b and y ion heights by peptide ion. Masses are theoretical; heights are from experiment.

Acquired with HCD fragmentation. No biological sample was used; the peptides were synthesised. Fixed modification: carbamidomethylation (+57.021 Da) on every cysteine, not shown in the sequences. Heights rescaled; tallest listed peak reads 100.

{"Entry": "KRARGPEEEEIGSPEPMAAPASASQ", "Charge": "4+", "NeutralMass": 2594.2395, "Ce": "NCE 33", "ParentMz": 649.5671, "masses": [147.076, 234.108, 305.146, 392.178, 462.754, 480.579, 527.275, 555.945, 560.267, 588.295, 591.797, 631.305, 631.976, 648.339, 655.655, 676.849, 679.334, 702.342, 720.365, 768.892, 833.413, 881.940, 930.435, 947.460, 982.978, 1018.497], "heights": [42, 31, 2, 2, 1, 2, 2, 3, 19, 9, 11, 6, 1, 5, 5, 11, 4, 3, 28, 3, 100, 2, 4, 5, 7, 18], "ann": ["y1+", "y2+", "y3+", "y4+", "b8++", "b13+++", "b9++", "b15+++", "y6+", "b16+++", "b10++", "y7+", "b17+++", "b11++", "b18+++", "b12++", "b19+++", "y8+", "b13++", "b14++", "b15++", "b16++", "y10+", "b17++", "b18++", "b19++"]}

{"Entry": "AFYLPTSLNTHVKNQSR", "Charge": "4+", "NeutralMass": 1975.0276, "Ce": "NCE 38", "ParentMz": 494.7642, "masses": [175.119, 219.113, 262.151, 316.677, 366.212, 382.176, 390.210, 434.741, 462.248, 485.265, 494.599, 495.260, 504.252, 542.286, 572.302, 592.313, 598.828, 632.347, 642.344, 692.868, 693.361, 731.416, 741.395, 868.475, 969.522, 1083.565, 1196.649, 1283.682, 1384.729], "heights": [21, 58, 10, 4, 3, 28, 14, 31, 2, 21, 11, 11, 49, 34, 3, 1, 22, 100, 74, 74, 50, 78, 28, 45, 22, 21, 4, 6, 2], "ann": ["y1+", "b2+", "y2+", "y5++", "y6++", "b3+", "y3+", "y7++", "y12+++", "y8++", "y13+++", "b4+", "y4+", "y9++", "b15+++", "b5+", "y10++", "y5+", "y11++", "y12++", "b6+", "y6+", "y13++", "y7+", "y8+", "y9+", "y10+", "y11+", "y12+"]}

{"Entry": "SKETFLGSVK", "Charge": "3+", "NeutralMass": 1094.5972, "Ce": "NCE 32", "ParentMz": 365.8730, "masses": [147.113, 167.110, 173.092, 216.134, 246.181, 252.163, 333.213, 345.177, 390.235, 446.225, 503.319, 593.293], "heights": [74, 2, 10, 19, 30, 2, 12, 8, 100, 19, 33, 26], "ann": ["y1+", "y3++", "b3++", "b2+", "y2+", "y5++", "y3+", "b3+", "y4+", "b4+", "y5+", "b5+"]}

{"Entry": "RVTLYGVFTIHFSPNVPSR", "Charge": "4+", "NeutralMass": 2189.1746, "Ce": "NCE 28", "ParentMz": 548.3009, "masses": [175.119, 180.106, 262.151, 317.190, 335.188, 345.700, 357.224, 359.204, 395.235, 458.272, 470.309, 519.293, 520.767, 540.296, 572.315, 577.309, 627.833, 633.372, 644.364, 669.368, 690.393, 701.367, 717.898, 750.902, 756.400, 761.414, 779.412, 789.462, 860.944, 866.962, 903.468, 916.496, 917.486, 1040.527, 1150.662], "heights": [14, 15, 6, 2, 7, 3, 6, 100, 2, 8, 47, 3, 21, 11, 7, 9, 12, 14, 7, 12, 72, 57, 10, 7, 20, 32, 24, 19, 5, 59, 19, 3, 3, 7, 3], "ann": ["y1+", "y3++", "y2+", "b5++", "y6++", "b6++", "b3+", "y3+", "b7++", "y4+", "b4+", "b9++", "y9++", "b14+++", "y5+", "y10++", "y11++", "b5+", "b11++", "y6+", "b6+", "y12++", "b12++", "y13++", "y7+", "b13++", "y14++", "b7+", "y15++", "b15++", "y8+", "b16++", "y16++", "y9+", "b10+"]}

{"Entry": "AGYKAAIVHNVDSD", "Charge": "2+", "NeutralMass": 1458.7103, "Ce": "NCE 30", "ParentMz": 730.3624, "masses": [129.066, 134.045, 221.077, 292.129, 336.104, 420.224, 456.259, 491.261, 513.280, 549.215, 562.298, 562.814, 584.801, 620.328, 663.844, 675.382, 686.274, 774.451, 785.342, 898.427, 911.510, 969.464, 1040.501, 1168.596], "heights": [6, 11, 9, 10, 8, 16, 39, 29, 100, 9, 25, 42, 20, 75, 24, 21, 50, 30, 24, 16, 23, 23, 39, 15], "ann": ["b2+", "y1+", "y2+", "b3+", "y3+", "b4+", "b9++", "b5+", "b10++", "y5+", "b6+", "b11++", "y11++", "b12++", "b13++", "b7+", "y6+", "b8+", "y7+", "y8+", "b9+", "y9+", "y10+", "y11+"]}

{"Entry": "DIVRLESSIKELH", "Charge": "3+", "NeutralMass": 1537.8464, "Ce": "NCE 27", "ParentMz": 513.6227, "masses": [156.077, 229.118, 242.648, 263.653, 269.161, 320.195, 328.187, 363.711, 398.203, 407.227, 450.743, 484.288, 526.298, 528.290, 571.332, 606.341, 635.854, 639.382, 655.875, 692.396, 726.414, 813.446, 900.479, 1013.563], "heights": [67, 20, 2, 9, 26, 12, 2, 13, 12, 65, 2, 7, 42, 3, 3, 11, 46, 12, 100, 29, 38, 16, 23, 19], "ann": ["y1+", "b2+", "b4++", "y4++", "y2+", "y5++", "b3+", "y6++", "y3+", "y7++", "b8++", "b4+", "y4+", "y9++", "b10++", "y10++", "b11++", "y5+", "y11++", "b12++", "y6+", "y7+", "b8+", "b9+"]}